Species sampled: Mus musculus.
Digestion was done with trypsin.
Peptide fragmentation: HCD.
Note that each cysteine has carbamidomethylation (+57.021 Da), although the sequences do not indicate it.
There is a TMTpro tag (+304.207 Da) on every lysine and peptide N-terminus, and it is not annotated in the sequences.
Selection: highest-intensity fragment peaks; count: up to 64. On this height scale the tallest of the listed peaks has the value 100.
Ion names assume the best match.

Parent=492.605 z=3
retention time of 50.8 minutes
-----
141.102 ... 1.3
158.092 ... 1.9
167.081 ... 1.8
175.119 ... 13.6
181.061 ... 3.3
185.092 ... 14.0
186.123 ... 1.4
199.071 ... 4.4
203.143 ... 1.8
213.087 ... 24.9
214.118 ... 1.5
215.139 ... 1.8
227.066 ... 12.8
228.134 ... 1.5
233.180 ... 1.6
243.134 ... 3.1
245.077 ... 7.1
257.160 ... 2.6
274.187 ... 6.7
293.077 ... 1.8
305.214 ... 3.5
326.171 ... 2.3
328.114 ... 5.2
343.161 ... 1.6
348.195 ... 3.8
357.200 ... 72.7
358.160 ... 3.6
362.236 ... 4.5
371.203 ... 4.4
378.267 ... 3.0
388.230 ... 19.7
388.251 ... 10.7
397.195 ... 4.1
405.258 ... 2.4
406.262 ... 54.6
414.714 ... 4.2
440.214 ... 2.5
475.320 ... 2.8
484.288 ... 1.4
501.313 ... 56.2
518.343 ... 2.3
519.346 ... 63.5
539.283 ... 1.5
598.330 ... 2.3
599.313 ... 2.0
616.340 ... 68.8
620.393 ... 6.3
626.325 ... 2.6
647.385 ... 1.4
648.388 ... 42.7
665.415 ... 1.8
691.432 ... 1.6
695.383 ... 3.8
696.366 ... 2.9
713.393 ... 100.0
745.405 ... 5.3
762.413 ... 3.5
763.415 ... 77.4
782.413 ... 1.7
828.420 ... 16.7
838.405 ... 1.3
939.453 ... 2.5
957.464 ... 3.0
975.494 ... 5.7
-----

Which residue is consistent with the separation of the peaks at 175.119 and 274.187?
A gap of 99.068 fits valine (V), residue mass 99.068.

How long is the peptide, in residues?
It has 10 residues.

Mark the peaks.
y1 at 175.12; y2 at 274.19; y3 at 388.23; y4 at 501.31; y5 at 616.34; y6 at 713.39; y6++ at 357.20; y7 at 828.42; y7++ at 414.71; y8 at 957.46; b1 at 406.26; b2 at 519.35; b3 at 648.39; b4 at 763.42; b6 at 975.49; y1-NH3 at 158.09; y2-NH3 at 257.16; y3-NH3 at 371.20; y4-NH3 at 484.29; y5-H2O at 598.33; y5-NH3 at 599.31; y6-H2O at 695.38; y6-NH3 at 696.37; y6-H2O++ at 348.20; y8-H2O at 939.45; b4-H2O at 745.41; a1 at 378.27; a3 at 620.39; int. DP-CO at 185.09; int. NV-CO at 186.12; int. DP at 213.09; int. NV at 214.12; int. LE-CO at 215.14; int. ED-H2O at 227.07; int. LN at 228.13; int. LE at 243.13; int. ED at 245.08; int. PDL at 326.17; int. DPD at 328.11; int. DLN at 343.16; int. LED at 358.16; int. PDLN at 440.21; int. PDLNV at 539.28; whole tag at 305.21

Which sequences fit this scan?
TLEDPDLNVR
Chance of being right: 99%